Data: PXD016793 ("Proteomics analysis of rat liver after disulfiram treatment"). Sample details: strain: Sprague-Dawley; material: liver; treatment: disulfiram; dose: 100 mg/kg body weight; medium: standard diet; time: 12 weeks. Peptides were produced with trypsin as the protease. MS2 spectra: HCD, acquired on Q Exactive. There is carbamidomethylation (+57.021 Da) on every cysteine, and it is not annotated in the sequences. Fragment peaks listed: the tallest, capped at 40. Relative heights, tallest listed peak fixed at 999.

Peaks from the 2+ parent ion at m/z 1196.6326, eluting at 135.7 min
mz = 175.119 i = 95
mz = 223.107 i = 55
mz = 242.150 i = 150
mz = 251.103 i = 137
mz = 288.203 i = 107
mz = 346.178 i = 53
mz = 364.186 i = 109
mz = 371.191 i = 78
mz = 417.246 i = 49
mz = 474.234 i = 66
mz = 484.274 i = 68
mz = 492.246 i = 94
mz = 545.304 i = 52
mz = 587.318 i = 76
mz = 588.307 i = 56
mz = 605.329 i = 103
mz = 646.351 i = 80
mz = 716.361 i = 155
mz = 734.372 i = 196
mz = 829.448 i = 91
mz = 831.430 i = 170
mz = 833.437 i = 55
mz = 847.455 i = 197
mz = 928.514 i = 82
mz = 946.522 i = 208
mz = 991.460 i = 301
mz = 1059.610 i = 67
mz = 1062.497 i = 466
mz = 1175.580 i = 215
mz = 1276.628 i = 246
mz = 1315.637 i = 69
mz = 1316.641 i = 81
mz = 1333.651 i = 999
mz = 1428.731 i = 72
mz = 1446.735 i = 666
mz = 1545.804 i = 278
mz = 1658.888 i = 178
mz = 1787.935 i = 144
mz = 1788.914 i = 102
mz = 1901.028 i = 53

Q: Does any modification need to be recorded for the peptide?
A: No, there is none to report.

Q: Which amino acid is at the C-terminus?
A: Arginine, i.e. R.

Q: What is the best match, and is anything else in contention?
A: SYIQLELVLGTLACGQTQEIR [secure, 99%]

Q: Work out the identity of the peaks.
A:
175.119,y1
223.107,a2
242.150,internal IQ
251.103,b2
288.203,y2
346.178,b3-H2O
364.186,b3
371.191,internal QLE
417.246,y3
474.234,b4-H2O
484.274,internal IQLE
492.246,b4
545.304,y4
587.318,b5-H2O
605.329,b5
646.351,y5
716.361,b6-H2O
734.372,b6
829.448,b7-H2O
831.430,y7
847.455,b7
928.514,b8-H2O
946.522,b8
991.460,y8
1059.610,b9
1062.497,y9
1175.580,y10
1276.628,y11
1315.637,y12-H2O
1316.641,y12-H2O 13C
1333.651,y12
1428.731,y13-H2O
1446.735,y13
1545.804,y14
1658.888,y15
1787.935,y16
1901.028,y17

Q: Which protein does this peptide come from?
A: Alpha-1-macroglobulin (A1m, Q63041), residues 456 to 476; it is shared, with other genes numbering 1.